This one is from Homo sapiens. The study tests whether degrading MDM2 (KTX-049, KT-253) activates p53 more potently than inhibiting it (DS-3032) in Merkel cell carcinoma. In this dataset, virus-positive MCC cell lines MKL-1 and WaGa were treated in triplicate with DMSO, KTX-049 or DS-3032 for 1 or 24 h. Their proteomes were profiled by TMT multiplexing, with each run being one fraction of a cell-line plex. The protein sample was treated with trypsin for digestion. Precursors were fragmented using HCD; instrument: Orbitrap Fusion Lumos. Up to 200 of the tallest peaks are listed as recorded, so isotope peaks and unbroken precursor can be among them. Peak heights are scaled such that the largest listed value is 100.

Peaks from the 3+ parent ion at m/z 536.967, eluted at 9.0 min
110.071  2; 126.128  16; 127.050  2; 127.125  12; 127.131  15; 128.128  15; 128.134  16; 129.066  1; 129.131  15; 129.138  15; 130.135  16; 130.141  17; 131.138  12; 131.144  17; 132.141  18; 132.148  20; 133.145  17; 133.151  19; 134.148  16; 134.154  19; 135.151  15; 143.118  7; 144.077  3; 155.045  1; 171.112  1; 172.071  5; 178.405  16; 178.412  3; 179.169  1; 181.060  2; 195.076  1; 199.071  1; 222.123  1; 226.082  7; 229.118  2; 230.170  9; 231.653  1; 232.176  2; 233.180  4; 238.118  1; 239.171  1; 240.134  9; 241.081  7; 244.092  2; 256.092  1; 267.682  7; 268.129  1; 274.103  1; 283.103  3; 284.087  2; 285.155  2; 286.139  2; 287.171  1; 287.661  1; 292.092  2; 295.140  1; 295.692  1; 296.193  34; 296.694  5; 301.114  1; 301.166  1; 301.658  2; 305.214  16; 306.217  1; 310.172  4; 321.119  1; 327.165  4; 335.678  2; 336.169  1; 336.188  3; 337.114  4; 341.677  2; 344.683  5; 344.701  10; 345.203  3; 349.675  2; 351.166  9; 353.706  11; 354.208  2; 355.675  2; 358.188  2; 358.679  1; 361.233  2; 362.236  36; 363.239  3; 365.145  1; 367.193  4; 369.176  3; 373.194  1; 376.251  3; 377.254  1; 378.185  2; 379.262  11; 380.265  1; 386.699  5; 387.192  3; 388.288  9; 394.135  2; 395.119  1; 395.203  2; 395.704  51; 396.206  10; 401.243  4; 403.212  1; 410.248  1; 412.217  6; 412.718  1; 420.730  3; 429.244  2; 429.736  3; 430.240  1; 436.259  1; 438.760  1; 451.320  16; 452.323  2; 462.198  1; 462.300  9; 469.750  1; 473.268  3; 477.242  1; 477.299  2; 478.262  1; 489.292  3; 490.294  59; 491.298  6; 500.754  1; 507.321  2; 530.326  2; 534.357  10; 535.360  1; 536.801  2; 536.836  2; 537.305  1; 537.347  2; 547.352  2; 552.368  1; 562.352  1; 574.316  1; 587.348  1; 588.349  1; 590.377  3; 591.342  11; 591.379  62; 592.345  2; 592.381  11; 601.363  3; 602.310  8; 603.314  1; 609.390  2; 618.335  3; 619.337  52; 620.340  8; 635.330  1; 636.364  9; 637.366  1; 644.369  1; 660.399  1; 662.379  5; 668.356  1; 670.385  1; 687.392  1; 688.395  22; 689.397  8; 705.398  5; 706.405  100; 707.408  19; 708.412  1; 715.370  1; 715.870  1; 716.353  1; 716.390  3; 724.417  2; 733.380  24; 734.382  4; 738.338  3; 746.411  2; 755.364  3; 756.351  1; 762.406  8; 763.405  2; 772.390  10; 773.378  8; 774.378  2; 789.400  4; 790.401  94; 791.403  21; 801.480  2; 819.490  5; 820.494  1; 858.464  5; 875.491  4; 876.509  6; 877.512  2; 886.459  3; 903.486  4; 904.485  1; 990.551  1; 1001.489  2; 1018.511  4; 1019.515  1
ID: [TMTpro]-GQENGLDGT[Dehydrated]K[TMTpro]
Match probability: 90%
PTMs: a TMTpro tag on the N-terminus, dehydration on T9 and a TMTpro tag on K10
Chemical formula: C56[13C]14H115N15[15N]4O23
Theoretical neutral mass: 1607.8764 Da
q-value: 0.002
Protein match: Ubiquitin-associated protein 2-like (UBAP2L, Q14157)
Location: 152-161
Organism: Homo sapiens
Observed mass: 1607.879 Da
Residues whose order the peaks leave open: none
Interpreted peaks:
- 126.128: reporter
- 127.125: reporter
- 127.131: reporter
- 128.128: reporter
- 128.134: reporter
- 129.131: reporter
- 129.138: reporter
- 130.135: reporter
- 130.141: reporter
- 131.138: reporter
- 131.144: reporter
- 132.141: reporter
- 132.148: reporter
- 133.145: reporter
- 133.151: reporter
- 134.148: reporter
- 134.154: reporter
- 135.151: reporter
- 143.118: internal GL-CO
- 144.077: internal NG-CO
- 171.112: internal GL
- 172.071: internal NG
- 226.082: internal EN-H2O
- 229.118: internal LD
- 244.092: internal EN
- 256.092: internal DGT[Dehydrated]
- 267.682: y2 2+
- 283.103: internal ENG-H2O
- 285.155: internal NGL
- 286.139: internal GLD
- 296.193: y3 2+
- 296.694: y3 2+ M+1
- 301.114: internal ENG
- 305.214: whole tag
- 306.217: whole tag M+1
- 344.701: y4-H2O 2+
- 345.203: y4-H2O 2+ M+1
- 353.706: y4 2+
- 354.208: y4 2+ M+1
- 362.236: b1
- 363.239: b1 M+1
- 369.176: internal LDGT[Dehydrated]
- 401.243: y5-H2O 2+
- 410.248: y5 2+
- 438.760: y6 2+
- 451.320: y1
- 452.323: y1 M+1
- 462.300: a2
- 473.268: b2-NH3
- 490.294: b2
- 491.298: b2 M+1
- 534.357: y2
- 535.360: y2 M+1
- 591.342: a3
- 591.379: y3
- 592.345: a3 M+1
- 592.381: y3 M+1
- 602.310: b3-NH3
- 603.314: b3-NH3 M+1
- 619.337: b3
- 620.340: b3 M+1
- 688.395: y4-H2O
- 689.397: y4-H2O M+1
- 706.405: y4
- 707.408: y4 M+1
- 708.412: y4 M+2
- 715.370: b4-H2O
- 716.353: b4-NH3
- 733.380: b4
- 734.382: b4 M+1
- 762.406: a5
- 763.405: a5 M+1
- 772.390: b5-H2O
- 773.378: b5-NH3
- 774.378: b5-NH3 M+1
- 790.401: b5
- 791.403: b5 M+1
- 801.480: y5-H2O
- 819.490: y5
- 820.494: y5 M+1
- 875.491: a6
- 876.509: y6
- 877.512: y6 M+1
- 886.459: b6-NH3
- 903.486: b6
- 904.485: b6 M+1
- 990.551: y7
- 1001.489: b7-NH3
- 1018.511: b7
- 1019.515: b7 M+1